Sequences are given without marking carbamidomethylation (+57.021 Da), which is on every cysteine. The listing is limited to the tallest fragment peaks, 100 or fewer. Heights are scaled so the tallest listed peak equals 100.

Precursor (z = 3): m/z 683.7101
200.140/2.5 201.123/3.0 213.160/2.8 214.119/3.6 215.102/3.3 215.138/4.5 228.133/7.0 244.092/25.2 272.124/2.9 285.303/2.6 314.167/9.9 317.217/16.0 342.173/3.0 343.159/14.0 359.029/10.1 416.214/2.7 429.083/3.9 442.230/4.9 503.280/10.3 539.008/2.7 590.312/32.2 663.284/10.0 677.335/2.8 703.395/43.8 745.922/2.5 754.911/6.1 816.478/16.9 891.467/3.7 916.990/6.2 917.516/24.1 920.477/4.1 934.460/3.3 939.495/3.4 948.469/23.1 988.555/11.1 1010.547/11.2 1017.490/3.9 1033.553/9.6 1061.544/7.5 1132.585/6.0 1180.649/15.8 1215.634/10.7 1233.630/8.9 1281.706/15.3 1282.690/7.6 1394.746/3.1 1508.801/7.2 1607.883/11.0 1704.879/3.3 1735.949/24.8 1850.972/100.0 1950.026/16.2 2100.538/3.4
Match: none found
Observed mass: 2048.108 Da

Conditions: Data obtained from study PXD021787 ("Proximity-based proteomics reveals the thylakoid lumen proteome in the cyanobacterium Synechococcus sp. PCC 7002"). The study's record names Synechococcus sp. and Picosynechococcus sp. PCC 7002. Peptides were produced with trypsin as the protease. The mass spectrometer used for acquisition was Q Exactive HF-X. These are deconvoluted peaks, so an ion of higher charge, the precursor included, can appear at its 1+ m/z.